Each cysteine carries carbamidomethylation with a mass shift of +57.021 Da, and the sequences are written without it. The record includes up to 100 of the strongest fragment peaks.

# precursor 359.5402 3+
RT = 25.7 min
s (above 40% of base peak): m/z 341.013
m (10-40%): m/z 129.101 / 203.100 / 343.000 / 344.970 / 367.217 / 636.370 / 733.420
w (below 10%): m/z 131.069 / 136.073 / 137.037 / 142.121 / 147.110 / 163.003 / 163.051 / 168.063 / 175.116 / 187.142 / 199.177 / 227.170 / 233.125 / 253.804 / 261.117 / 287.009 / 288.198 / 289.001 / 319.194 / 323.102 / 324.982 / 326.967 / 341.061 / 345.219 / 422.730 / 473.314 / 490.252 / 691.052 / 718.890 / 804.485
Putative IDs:
1. LTEPYKGIR, almost certain, 99%
Precursor error: -3.5 ppm; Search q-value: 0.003
Interpreted peaks:
y1 175.12
y2 288.20
y3 345.22
y4 473.31
y5 636.37
y6 733.42
y6^2+ 367.22
y7-H2O^2+ 422.73
a2 187.14
immonium Y 136.07

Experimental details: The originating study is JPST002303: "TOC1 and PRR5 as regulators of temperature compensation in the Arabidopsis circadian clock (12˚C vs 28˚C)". Sample from Arabidopsis thaliana. The peptides result from digestion with trypsin. Mass spectrometer Orbitrap Exploris 480, fragmentation HCD.